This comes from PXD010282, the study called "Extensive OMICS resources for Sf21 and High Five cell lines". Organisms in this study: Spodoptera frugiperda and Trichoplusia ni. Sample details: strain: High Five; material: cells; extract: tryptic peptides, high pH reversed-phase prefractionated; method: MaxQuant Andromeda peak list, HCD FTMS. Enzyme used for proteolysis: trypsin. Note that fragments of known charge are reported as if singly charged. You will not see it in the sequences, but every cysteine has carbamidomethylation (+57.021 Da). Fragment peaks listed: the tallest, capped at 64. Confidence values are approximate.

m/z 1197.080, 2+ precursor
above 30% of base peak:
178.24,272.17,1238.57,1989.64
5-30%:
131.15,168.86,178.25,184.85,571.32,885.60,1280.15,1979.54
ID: GALAGWWGALTAPPDDLQADDPR, probability 0.60; alternatively anything else, probability 0.40
Assigned peaks: 272.17 (y2), 1238.57 (y11)